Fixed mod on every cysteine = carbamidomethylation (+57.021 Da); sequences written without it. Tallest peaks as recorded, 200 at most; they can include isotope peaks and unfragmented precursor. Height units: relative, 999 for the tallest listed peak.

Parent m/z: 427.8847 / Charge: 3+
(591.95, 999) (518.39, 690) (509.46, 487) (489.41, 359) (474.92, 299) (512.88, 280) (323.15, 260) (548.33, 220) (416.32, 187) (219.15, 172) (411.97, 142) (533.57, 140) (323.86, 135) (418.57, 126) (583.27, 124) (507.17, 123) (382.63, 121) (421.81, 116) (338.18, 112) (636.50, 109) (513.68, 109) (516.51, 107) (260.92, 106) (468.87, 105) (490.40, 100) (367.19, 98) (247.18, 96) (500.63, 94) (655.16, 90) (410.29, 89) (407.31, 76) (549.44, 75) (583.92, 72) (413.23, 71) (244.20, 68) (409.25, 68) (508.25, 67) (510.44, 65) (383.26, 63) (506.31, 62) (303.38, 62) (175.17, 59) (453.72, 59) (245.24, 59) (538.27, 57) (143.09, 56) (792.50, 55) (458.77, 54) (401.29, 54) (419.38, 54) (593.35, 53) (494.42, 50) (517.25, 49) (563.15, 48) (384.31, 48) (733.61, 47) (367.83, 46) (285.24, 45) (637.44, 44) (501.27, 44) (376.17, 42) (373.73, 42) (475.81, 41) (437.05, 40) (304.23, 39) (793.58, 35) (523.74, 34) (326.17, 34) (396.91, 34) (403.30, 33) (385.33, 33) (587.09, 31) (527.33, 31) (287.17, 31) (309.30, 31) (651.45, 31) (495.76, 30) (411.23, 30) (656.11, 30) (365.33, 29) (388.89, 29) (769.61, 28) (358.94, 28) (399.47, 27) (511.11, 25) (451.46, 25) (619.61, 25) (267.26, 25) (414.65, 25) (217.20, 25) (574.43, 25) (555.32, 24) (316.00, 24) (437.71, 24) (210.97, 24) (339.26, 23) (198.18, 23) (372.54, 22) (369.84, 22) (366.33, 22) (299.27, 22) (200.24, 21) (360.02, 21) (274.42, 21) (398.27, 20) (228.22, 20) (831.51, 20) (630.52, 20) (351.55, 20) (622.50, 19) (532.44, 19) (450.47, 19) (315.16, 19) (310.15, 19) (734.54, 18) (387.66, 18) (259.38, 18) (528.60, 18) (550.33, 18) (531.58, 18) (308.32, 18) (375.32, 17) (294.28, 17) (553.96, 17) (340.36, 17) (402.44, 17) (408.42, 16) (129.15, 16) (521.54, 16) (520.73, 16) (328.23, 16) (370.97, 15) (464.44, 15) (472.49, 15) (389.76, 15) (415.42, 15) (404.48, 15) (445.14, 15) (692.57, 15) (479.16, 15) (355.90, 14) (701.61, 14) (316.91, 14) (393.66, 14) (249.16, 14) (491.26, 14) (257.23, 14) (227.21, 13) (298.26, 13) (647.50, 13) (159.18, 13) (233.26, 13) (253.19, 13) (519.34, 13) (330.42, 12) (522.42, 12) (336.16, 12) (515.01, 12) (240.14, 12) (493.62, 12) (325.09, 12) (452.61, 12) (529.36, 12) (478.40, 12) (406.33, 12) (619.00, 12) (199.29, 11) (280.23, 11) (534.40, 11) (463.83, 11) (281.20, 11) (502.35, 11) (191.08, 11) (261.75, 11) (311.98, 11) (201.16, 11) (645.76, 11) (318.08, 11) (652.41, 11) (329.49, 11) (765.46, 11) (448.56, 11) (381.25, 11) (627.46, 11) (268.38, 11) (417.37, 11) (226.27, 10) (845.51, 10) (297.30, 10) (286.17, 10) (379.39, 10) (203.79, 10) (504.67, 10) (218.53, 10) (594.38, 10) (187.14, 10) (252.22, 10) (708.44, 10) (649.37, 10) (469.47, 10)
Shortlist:
1. VFEHFNGLYR | high
Modified residues: none | Molecular formula: C61H84N16O15 | Theoretical neutral mass: 1280.6302 Da | Error: +1.6 ppm | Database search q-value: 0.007 | Neutral mass: 1280.632 Da | Residues the ladder does not order: H4-G7
Peaks accounted for: 175.17 = y1 +R; 338.18 = y2 +Y; 518.39 = y8^2; 591.95 = y9^2 +F; 247.18 = b2 +VF; 376.17 = b3 +E; 831.51 = b7; 416.32 = b7^2; 509.46 = y8-18^2; 219.15 = a2

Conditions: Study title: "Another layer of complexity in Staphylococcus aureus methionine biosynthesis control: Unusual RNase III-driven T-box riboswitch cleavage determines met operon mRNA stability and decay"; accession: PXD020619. The sample was taken from Staphylococcus aureus subsp. aureus str. Newman. Digestion enzyme: trypsin. Dissociation method: CID. Expect fragment mass errors of up to 0.5 m/z.